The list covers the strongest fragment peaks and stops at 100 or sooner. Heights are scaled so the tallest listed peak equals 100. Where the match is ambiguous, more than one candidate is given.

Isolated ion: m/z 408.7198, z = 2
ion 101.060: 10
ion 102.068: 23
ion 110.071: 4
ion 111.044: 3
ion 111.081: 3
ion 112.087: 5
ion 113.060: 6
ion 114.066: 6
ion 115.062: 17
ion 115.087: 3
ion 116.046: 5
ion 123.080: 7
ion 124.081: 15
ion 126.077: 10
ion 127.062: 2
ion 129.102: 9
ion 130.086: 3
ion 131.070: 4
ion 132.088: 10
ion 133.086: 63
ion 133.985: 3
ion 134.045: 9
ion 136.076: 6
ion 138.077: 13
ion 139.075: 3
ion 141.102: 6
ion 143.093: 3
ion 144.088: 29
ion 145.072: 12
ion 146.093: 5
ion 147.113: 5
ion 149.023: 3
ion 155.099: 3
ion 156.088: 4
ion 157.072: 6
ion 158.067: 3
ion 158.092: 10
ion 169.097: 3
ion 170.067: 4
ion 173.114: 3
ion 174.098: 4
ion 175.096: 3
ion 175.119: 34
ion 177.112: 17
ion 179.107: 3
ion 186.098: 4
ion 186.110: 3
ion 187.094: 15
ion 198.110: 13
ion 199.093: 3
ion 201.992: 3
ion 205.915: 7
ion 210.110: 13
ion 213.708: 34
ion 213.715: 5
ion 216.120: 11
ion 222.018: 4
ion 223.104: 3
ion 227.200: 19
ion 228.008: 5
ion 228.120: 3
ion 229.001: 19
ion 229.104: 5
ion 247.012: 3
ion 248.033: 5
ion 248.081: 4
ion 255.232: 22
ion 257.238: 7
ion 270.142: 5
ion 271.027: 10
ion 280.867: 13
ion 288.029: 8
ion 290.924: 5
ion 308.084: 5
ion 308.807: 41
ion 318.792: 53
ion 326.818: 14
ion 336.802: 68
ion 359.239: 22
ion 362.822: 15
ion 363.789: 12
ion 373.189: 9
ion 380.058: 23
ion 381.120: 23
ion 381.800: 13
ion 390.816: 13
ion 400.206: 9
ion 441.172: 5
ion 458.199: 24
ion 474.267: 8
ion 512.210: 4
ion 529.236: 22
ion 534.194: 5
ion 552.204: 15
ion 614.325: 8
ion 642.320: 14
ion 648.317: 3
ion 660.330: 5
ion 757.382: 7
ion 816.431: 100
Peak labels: y1 +R = 175.119, y3 +AI = 359.239, y4 +D = 474.267, y6 +AD = 660.330, b4 = 458.199, b5 +A = 529.236, b6 +I = 642.320, y1-17 = 158.092, b4-17 = 441.172, b5-17 = 512.210, a6 = 614.325, p-17(2+) = 400.206, p = 816.431, immonium R-17 = 112.087
Candidate sequences: {"RADDAIR": "very likely, 90%"}
Calculated mass: 815.4250 Da; Share of listed intensity explained: 23%; Backbone bonds with an ion: 5 of 6; Protein match: Flotillin family inner membrane protein sll1021 (sll1021, P72929); Location: 192-198; Taxon: Synechocystis sp.; Neutral mass: 815.425 Da; Order not fixed by the main ion series: A2-D3

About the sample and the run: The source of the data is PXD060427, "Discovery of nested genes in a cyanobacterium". The sample analysed here came from Synechocystis sp. PCC 6803. The study combined ribosome profiling and deep proteomics to identify nested genes in the cyanobacterium Synechocystis sp. PCC 6803. FLAG-tagged proteins, including nested-gene products and their host-gene products, with sfGFP-FLAG as control, were expressed from a rhamnose-inducible plasmid and subjected to anti-FLAG co-immunoprecipitation in triplicate. Sample conditions: strain: PCC 6803 wild type; material: cells; genotype: wild type carrying rhamnose-inducible FLAG-tagged protein plasmid; medium: CD medium, high-density cultivation; time: 24 h after rhamnose induction; extract: anti-FLAG co-immunoprecipitation eluate. Cleaved with trypsin. Acquisition instrument: Q Exactive HF. Charge deconvolution was applied to those fragments whose charge was readable.